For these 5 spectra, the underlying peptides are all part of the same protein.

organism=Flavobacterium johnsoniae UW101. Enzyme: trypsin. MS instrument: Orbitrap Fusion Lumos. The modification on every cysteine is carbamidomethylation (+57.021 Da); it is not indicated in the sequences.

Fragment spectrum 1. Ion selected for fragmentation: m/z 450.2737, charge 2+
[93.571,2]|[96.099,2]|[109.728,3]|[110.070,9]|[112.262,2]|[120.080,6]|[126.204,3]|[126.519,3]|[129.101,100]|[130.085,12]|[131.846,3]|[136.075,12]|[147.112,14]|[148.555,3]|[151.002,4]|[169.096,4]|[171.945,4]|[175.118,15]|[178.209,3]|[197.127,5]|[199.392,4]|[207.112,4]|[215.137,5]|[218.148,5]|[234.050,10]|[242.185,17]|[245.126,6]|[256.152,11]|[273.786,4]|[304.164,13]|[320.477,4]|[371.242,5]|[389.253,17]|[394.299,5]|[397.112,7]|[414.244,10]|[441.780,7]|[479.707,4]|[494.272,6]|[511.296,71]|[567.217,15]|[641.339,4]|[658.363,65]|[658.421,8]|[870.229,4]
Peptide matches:
1. LKFPPAAR: 99%
Marked peaks: {"120.080": "imm F", "169.096": "int. PA", "175.118": "y1", "242.185": "b2", "245.126": "int. FP", "256.152": "y5^2+", "371.242": "b3-18", "389.253": "b3", "414.244": "y4", "494.272": "y5-17", "511.296": "y5", "641.339": "y6-17", "658.363": "y6"}

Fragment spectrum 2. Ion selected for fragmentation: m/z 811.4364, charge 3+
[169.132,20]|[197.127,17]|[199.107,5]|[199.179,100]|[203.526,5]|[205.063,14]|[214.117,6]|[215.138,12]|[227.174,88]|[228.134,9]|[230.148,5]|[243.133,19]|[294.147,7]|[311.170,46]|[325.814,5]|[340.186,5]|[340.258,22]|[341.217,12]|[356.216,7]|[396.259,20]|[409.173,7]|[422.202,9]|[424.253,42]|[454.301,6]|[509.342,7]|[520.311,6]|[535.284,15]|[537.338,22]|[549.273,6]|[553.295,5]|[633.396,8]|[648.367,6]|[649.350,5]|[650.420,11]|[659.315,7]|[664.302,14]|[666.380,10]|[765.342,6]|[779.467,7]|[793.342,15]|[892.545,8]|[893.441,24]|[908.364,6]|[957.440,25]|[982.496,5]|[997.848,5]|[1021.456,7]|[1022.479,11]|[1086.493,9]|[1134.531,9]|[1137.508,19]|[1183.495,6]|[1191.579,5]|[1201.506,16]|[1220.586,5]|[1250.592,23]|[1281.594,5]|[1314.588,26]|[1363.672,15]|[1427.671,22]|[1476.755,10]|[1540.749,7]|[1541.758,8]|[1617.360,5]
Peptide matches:
1. LLLEPVNLLILDEPSNHLDM[Oxidation]K: 99%
Marked peaks: {"199.179": "a2", "227.174": "b2", "230.148": "y2-64", "294.147": "y2", "311.170": "int. PVN", "340.186": "int. LEP", "340.258": "b3", "341.217": "int. NLL", "356.216": "int. LLE", "409.173": "y3", "424.253": "int. PVNL", "454.301": "int. NLLI", "537.338": "int. PVNLL", "549.273": "int. PSNHL", "650.420": "int. PVNLLI", "659.315": "y5", "664.302": "int. PSNHLD", "779.467": "b7", "892.545": "b8", "893.441": "y8-64", "957.440": "y8", "982.496": "y17^2+", "1022.479": "y9-64", "1086.493": "y9", "1137.508": "y10-64", "1183.495": "y10-18", "1201.506": "y10", "1250.592": "y11-64", "1314.588": "y11", "1363.672": "y12-64", "1427.671": "y12", "1476.755": "y13-64", "1540.749": "y13", "1541.758": "y13 13C"}

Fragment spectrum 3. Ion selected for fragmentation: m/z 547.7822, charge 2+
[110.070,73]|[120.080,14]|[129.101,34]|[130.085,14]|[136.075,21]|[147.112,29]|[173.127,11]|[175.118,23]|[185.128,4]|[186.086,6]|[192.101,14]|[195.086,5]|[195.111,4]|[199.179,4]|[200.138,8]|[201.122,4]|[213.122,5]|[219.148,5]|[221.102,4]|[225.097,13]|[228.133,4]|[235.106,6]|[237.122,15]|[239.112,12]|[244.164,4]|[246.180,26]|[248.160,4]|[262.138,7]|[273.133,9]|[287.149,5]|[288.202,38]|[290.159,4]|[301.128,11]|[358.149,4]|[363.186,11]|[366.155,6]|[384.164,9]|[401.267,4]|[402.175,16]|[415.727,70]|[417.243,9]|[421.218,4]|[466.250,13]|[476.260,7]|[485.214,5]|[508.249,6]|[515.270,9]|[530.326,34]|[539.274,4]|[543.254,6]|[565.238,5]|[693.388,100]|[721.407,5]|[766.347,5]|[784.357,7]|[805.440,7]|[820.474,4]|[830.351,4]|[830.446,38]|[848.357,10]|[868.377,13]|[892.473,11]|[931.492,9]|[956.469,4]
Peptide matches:
1. YTHYLELR: 99%
Marked peaks: {"110.070": "imm H", "136.075": "imm Y", "175.118": "y1", "221.102": "int. TH-18", "237.122": "a2", "239.112": "int. TH", "273.133": "int. HY-28", "288.202": "y2", "301.128": "int. HY", "384.164": "b3-18", "402.175": "b3", "415.727": "y6^2+", "417.243": "y3", "466.250": "y7^2+", "530.326": "y4", "539.274": "precursor-17^2+", "543.254": "int. HYLE", "565.238": "b4", "693.388": "y5", "830.446": "y6", "931.492": "y7"}

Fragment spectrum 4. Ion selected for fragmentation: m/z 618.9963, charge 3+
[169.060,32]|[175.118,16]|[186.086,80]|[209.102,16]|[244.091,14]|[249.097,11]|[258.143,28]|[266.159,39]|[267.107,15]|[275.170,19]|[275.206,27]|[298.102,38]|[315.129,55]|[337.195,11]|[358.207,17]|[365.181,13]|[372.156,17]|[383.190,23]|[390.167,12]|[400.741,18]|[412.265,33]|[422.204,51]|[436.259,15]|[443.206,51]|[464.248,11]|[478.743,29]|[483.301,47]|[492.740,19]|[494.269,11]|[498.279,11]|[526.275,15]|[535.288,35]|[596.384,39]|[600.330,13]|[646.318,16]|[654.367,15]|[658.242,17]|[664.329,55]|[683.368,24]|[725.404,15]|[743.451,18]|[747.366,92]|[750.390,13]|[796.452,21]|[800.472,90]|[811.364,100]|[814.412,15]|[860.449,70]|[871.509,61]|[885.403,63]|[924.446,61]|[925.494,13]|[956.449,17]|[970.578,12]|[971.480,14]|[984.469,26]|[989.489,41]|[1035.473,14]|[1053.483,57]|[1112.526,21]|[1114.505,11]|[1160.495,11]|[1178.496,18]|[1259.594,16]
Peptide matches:
1. VKEHFEDVAGFLAHKK: 99%
Marked peaks: {"275.206": "y2", "337.195": "int. AHK", "400.741": "y7^2+", "412.265": "y3", "436.259": "y8^2+", "443.206": "b7^2+", "483.301": "y4", "492.740": "b8^2+", "494.269": "b4", "596.384": "y5", "743.451": "y6", "800.472": "y7", "814.412": "y14^2+", "871.509": "y8", "885.403": "b7", "970.578": "y9", "984.469": "b8", "1112.526": "b10", "1259.594": "b11"}
Probable co-eluting peptide: ANELM[Oxidation]ELM[Oxidation]QK/2 at m/z 619.79, with b2 186.086, y2 275.170, b3 315.129, y3 422.204, y4 535.288, y5 664.329, y6 811.364, y7 924.446, y8 1053.483

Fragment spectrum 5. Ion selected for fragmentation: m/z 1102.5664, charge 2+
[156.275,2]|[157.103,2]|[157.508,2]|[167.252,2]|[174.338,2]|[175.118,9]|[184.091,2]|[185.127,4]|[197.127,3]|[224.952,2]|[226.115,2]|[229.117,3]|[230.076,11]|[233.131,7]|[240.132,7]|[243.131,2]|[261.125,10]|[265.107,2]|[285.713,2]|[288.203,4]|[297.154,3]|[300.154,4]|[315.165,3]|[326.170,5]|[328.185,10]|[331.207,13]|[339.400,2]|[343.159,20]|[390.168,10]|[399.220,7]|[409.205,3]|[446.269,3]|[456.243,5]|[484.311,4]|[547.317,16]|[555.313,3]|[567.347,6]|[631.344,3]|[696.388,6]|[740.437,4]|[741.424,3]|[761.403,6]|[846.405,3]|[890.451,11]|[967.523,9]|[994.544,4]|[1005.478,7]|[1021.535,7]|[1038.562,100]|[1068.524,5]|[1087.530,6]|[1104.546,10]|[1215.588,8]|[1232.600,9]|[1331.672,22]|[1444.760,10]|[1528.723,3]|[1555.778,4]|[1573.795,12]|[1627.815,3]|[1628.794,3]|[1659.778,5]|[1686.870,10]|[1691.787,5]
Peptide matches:
1. M[Oxidation]LEKLEIVQVDEVDTSALR: 99%
Marked peaks: {"175.118": "y1", "197.127": "b2-64", "233.131": "a2", "261.125": "b2", "288.203": "y2", "326.170": "b3-64", "343.159": "int. QVD", "390.168": "b3", "446.269": "y4", "484.311": "int. LEKL", "547.317": "y5", "567.347": "b5-64", "631.344": "b5", "696.388": "b6-64", "761.403": "y7", "890.451": "y8", "1005.478": "y9", "1104.546": "y10", "1232.600": "y11", "1331.672": "y12", "1444.760": "y13", "1555.778": "y14-18", "1573.795": "y14", "1686.870": "y15"}

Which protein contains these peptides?
Probable ATP-binding protein YbiT (Fjoh_0106, A5FNS7).

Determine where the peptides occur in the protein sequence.
YTHYLELR (245-252), MLEKLEIVQVDEVDTSALR (296-314), LKFPPAAR (315-322), LLLEPVNLLILDEPSNHLDMK (459-479), VKEHFEDVAGFLAHKK (520-535).

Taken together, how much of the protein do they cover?
13% (72 of 544 residues).